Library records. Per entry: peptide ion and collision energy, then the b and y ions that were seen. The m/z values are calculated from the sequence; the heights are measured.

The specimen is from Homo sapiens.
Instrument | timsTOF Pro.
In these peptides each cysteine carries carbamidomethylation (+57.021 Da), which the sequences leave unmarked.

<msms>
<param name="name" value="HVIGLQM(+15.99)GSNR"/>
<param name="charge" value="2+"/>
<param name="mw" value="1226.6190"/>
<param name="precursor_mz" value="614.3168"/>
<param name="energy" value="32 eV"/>
<peaks>
<Peak mz="407.240" intensity="0.76" label="b4"/>
<Peak mz="520.324" intensity="1.00" label="b5"/>
<Peak mz="580.251" intensity="0.18" label="y5"/>
<Peak mz="708.309" intensity="0.56" label="y6"/>
<Peak mz="795.418" intensity="0.21" label="b7"/>
<Peak mz="878.415" intensity="0.59" label="y8"/>
<Peak mz="991.499" intensity="0.65" label="y9"/>
<Peak mz="1090.567" intensity="0.80" label="y10"/>
</peaks>
</msms>

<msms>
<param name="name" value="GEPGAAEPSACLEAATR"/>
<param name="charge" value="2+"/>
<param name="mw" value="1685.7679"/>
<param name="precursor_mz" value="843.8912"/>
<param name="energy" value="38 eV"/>
<peaks>
<Peak mz="347.204" intensity="0.41" label="y3"/>
<Peak mz="412.183" intensity="1.00" label="b5"/>
<Peak mz="418.241" intensity="0.25" label="y4"/>
<Peak mz="483.220" intensity="0.42" label="b6"/>
<Peak mz="612.262" intensity="0.95" label="b7"/>
<Peak mz="820.398" intensity="0.25" label="y7"/>
<Peak mz="891.435" intensity="0.27" label="y8"/>
<Peak mz="1075.520" intensity="0.95" label="y10"/>
<Peak mz="1204.563" intensity="0.19" label="y11"/>
</peaks>
</msms>

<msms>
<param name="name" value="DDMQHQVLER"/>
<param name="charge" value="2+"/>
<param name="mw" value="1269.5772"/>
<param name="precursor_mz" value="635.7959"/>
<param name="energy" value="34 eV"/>
<peaks>
<Peak mz="516.314" intensity="1.00" label="y4"/>
<Peak mz="644.373" intensity="0.46" label="y5"/>
<Peak mz="781.432" intensity="0.37" label="y6"/>
<Peak mz="854.346" intensity="0.26" label="b7"/>
<Peak mz="909.490" intensity="0.45" label="y7"/>
<Peak mz="1096.473" intensity="0.45" label="b9"/>
</peaks>
</msms>

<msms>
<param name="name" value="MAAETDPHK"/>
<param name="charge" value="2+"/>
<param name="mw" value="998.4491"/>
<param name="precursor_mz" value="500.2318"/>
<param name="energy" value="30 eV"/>
<peaks>
<Peak mz="274.122" intensity="0.79" label="b3"/>
<Peak mz="381.224" intensity="0.44" label="y3"/>
<Peak mz="403.165" intensity="0.24" label="b4"/>
<Peak mz="496.251" intensity="0.29" label="y4"/>
<Peak mz="597.299" intensity="0.59" label="y5"/>
<Peak mz="726.342" intensity="0.77" label="y6"/>
<Peak mz="797.379" intensity="1.00" label="y7"/>
<Peak mz="853.351" intensity="0.46" label="b8"/>
<Peak mz="868.416" intensity="0.46" label="y8"/>
</peaks>
</msms>

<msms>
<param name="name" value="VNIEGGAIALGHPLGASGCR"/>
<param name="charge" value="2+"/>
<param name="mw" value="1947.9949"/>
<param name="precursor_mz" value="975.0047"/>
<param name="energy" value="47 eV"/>
<peaks>
<Peak mz="392.171" intensity="0.47" label="y3"/>
<Peak mz="456.245" intensity="0.77" label="b4"/>
<Peak mz="550.240" intensity="0.56" label="y5"/>
<Peak mz="607.262" intensity="0.80" label="y6"/>
<Peak mz="641.325" intensity="0.49" label="b7"/>
<Peak mz="720.346" intensity="0.73" label="y7"/>
<Peak mz="754.409" intensity="0.67" label="b8"/>
<Peak mz="817.398" intensity="1.00" label="y8"/>
<Peak mz="825.446" intensity="0.99" label="b9"/>
<Peak mz="938.531" intensity="0.34" label="b10"/>
<Peak mz="954.457" intensity="0.74" label="y9"/>
<Peak mz="1011.479" intensity="0.55" label="y10"/>
<Peak mz="1132.611" intensity="0.53" label="b12"/>
<Peak mz="1195.600" intensity="0.25" label="y12"/>
<Peak mz="1379.721" intensity="0.46" label="y14"/>
<Peak mz="1436.743" intensity="0.19" label="y15"/>
<Peak mz="1622.807" intensity="0.41" label="y17"/>
</peaks>
</msms>

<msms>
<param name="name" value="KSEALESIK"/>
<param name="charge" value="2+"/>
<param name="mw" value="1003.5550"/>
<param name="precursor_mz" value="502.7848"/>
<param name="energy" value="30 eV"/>
<peaks>
<Peak mz="345.177" intensity="0.08" label="b3"/>
<Peak mz="347.229" intensity="0.40" label="y3"/>
<Peak mz="416.214" intensity="0.18" label="b4"/>
<Peak mz="476.271" intensity="0.12" label="y4"/>
<Peak mz="529.298" intensity="0.10" label="b5"/>
<Peak mz="589.356" intensity="0.45" label="y5"/>
<Peak mz="658.341" intensity="0.42" label="b6"/>
<Peak mz="660.393" intensity="0.29" label="y6"/>
<Peak mz="745.373" intensity="0.74" label="b7"/>
<Peak mz="789.435" intensity="0.37" label="y7"/>
<Peak mz="858.457" intensity="0.62" label="b8"/>
<Peak mz="876.467" intensity="1.00" label="y8"/>
</peaks>
</msms>

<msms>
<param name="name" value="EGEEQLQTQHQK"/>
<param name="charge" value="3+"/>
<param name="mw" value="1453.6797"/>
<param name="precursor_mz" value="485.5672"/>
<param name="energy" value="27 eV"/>
<peaks>
<Peak mz="385.201" intensity="0.49" label="y6(2+)"/>
<Peak mz="412.230" intensity="0.73" label="y3"/>
<Peak mz="540.289" intensity="0.56" label="y4"/>
<Peak mz="573.215" intensity="0.28" label="b5"/>
<Peak mz="634.815" intensity="0.44" label="y10(2+)"/>
<Peak mz="641.337" intensity="0.54" label="y5"/>
<Peak mz="769.395" intensity="1.00" label="y6"/>
<Peak mz="882.479" intensity="0.35" label="y7"/>
<Peak mz="1010.538" intensity="0.39" label="y8"/>
</peaks>
</msms>

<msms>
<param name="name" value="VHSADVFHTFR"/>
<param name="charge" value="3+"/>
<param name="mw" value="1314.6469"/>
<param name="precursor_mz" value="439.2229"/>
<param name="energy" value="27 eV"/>
<peaks>
<Peak mz="354.185" intensity="0.92" label="y5(2+)"/>
<Peak mz="423.235" intensity="0.69" label="y3"/>
<Peak mz="447.217" intensity="0.72" label="b8(2+)"/>
<Peak mz="496.751" intensity="0.69" label="y8(2+)"/>
<Peak mz="510.231" intensity="0.77" label="b5"/>
<Peak mz="540.267" intensity="0.84" label="y9(2+)"/>
<Peak mz="560.294" intensity="1.00" label="y4"/>
<Peak mz="707.362" intensity="0.37" label="y5"/>
<Peak mz="806.431" intensity="0.91" label="y6"/>
<Peak mz="921.458" intensity="0.49" label="y7"/>
</peaks>
</msms>

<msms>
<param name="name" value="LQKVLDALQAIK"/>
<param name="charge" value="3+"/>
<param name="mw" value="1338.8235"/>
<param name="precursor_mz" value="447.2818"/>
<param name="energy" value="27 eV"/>
<peaks>
<Peak mz="291.702" intensity="0.32" label="b5(2+)"/>
<Peak mz="331.234" intensity="0.76" label="y3"/>
<Peak mz="370.245" intensity="0.83" label="b3"/>
<Peak mz="441.276" intensity="0.67" label="b8(2+)"/>
<Peak mz="459.293" intensity="0.72" label="y4"/>
<Peak mz="469.313" intensity="0.87" label="b4"/>
<Peak mz="572.377" intensity="0.36" label="y5"/>
<Peak mz="597.366" intensity="0.25" label="b11(2+)"/>
<Peak mz="643.414" intensity="0.80" label="y6"/>
<Peak mz="697.424" intensity="0.82" label="b6"/>
<Peak mz="758.441" intensity="1.00" label="y7"/>
<Peak mz="768.461" intensity="0.17" label="b7"/>
<Peak mz="871.525" intensity="0.93" label="y8"/>
<Peak mz="881.545" intensity="0.60" label="b8"/>
<Peak mz="970.593" intensity="0.34" label="y9"/>
<Peak mz="1098.688" intensity="0.32" label="y10"/>
</peaks>
</msms>

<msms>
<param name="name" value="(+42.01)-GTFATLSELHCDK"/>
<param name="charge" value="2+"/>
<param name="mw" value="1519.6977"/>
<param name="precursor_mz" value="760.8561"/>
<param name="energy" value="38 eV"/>
<peaks>
<Peak mz="348.155" intensity="0.32" label="b3"/>
<Peak mz="419.193" intensity="0.38" label="b4"/>
<Peak mz="422.170" intensity="1.00" label="y3"/>
<Peak mz="520.240" intensity="0.52" label="b5"/>
<Peak mz="559.229" intensity="0.40" label="y4"/>
<Peak mz="633.324" intensity="0.40" label="b6"/>
<Peak mz="672.313" intensity="0.34" label="y5"/>
<Peak mz="801.356" intensity="0.27" label="y6"/>
<Peak mz="849.399" intensity="0.19" label="b8"/>
<Peak mz="888.388" intensity="0.27" label="y7"/>
<Peak mz="1001.472" intensity="0.87" label="y8"/>
<Peak mz="1102.520" intensity="0.51" label="y9"/>
<Peak mz="1173.557" intensity="0.34" label="y10"/>
<Peak mz="1320.625" intensity="0.11" label="y11"/>
</peaks>
</msms>

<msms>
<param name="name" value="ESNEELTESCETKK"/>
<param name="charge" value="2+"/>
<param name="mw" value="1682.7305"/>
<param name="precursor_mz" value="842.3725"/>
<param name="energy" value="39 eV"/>
<peaks>
<Peak mz="589.210" intensity="0.35" label="b5"/>
<Peak mz="702.294" intensity="0.47" label="b6"/>
<Peak mz="752.361" intensity="1.00" label="y6"/>
<Peak mz="803.342" intensity="0.33" label="b7"/>
<Peak mz="881.403" intensity="0.36" label="y7"/>
<Peak mz="982.451" intensity="0.64" label="y8"/>
<Peak mz="1095.535" intensity="0.15" label="y9"/>
<Peak mz="1224.578" intensity="0.31" label="y10"/>
<Peak mz="1409.537" intensity="0.63" label="b12"/>
</peaks>
</msms>

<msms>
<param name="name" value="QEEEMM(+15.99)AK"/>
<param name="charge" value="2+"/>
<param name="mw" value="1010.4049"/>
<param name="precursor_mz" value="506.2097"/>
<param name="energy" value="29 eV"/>
<peaks>
<Peak mz="365.185" intensity="0.71" label="y3"/>
<Peak mz="496.226" intensity="1.00" label="y4"/>
<Peak mz="625.268" intensity="0.70" label="y5"/>
<Peak mz="754.311" intensity="0.57" label="y6"/>
<Peak mz="794.270" intensity="0.38" label="b6"/>
<Peak mz="883.354" intensity="0.78" label="y7"/>
</peaks>
</msms>

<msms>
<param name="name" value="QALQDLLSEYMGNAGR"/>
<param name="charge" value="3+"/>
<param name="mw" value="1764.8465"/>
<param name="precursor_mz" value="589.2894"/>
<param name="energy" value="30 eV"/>
<peaks>
<Peak mz="303.178" intensity="0.41" label="y3"/>
<Peak mz="313.187" intensity="0.47" label="b3"/>
<Peak mz="417.220" intensity="0.46" label="y4"/>
<Peak mz="474.242" intensity="0.60" label="y5"/>
<Peak mz="549.256" intensity="0.39" label="y10(2+)"/>
<Peak mz="556.273" intensity="0.20" label="b5"/>
<Peak mz="605.282" intensity="0.18" label="y6"/>
<Peak mz="669.357" intensity="0.66" label="b6"/>
<Peak mz="768.346" intensity="0.35" label="y7"/>
<Peak mz="869.473" intensity="0.23" label="b8"/>
<Peak mz="897.388" intensity="0.18" label="y8"/>
<Peak mz="984.420" intensity="1.00" label="y9"/>
</peaks>
</msms>